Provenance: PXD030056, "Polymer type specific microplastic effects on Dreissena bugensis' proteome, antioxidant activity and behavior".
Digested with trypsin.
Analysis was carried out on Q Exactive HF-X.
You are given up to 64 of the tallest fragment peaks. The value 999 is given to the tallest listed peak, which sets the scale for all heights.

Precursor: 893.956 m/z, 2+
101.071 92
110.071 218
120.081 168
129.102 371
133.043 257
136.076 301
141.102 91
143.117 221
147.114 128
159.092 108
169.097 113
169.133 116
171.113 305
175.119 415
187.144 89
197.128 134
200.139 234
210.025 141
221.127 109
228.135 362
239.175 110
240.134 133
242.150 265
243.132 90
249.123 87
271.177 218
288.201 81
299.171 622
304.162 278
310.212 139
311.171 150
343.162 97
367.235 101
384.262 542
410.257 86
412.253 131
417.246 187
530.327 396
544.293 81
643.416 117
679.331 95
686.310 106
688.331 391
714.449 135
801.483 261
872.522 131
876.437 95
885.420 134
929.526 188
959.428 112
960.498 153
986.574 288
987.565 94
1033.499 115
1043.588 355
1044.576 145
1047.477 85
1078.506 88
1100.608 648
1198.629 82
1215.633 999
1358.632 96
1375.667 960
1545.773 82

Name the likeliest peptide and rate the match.
GLAGIC(+57.02)N(+0.98)GGGGASAILIER
Certainty: 99%
Also possible: none

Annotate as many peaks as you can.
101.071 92 unknown
110.071 218 unknown
120.081 168 unknown
129.102 371 unknown
133.043 257 imm C(cam)
136.076 301 unknown
141.102 91 unknown
143.117 221 a2
147.114 128 unknown
159.092 108 unknown
169.097 113 unknown
169.133 116 unknown
171.113 305 b2
175.119 415 y1
187.144 89 unknown
197.128 134 unknown
200.139 234 unknown
210.025 141 unknown
221.127 109 unknown
228.135 362 unknown
239.175 110 unknown
240.134 133 unknown
242.150 265 b3
243.132 90 int IE
249.123 87 unknown
271.177 218 a4
288.201 81 unknown
299.171 622 b4
304.162 278 y2
310.212 139 unknown
311.171 150 unknown
343.162 97 unknown
367.235 101 unknown
384.262 542 a5
410.257 86 unknown
412.253 131 b5
417.246 187 y3
530.327 396 y4
544.293 81 unknown
643.416 117 y5
679.331 95 y14-H2O++
686.310 106 unknown
688.331 391 y14++
714.449 135 y6
801.483 261 y7
872.522 131 y8
876.437 95 unknown
885.420 134 unknown
929.526 188 unknown
959.428 112 unknown
960.498 153 unknown
986.574 288 y10
987.565 94 unknown
1033.499 115 unknown
1043.588 355 y11
1044.576 145 unknown
1047.477 85 unknown
1078.506 88 unknown
1100.608 648 y12
1198.629 82 unknown
1215.633 999 y13
1358.632 96 y14-NH3
1375.667 960 y14
1545.773 82 y16

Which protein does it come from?
acetyl-CoA C-acetyltransferase (DPMN_055698, A0A9D4CQF0, Dreissena polymorpha), residues 396 to 414; the same sequence is also encoded elsewhere (other genes: 1).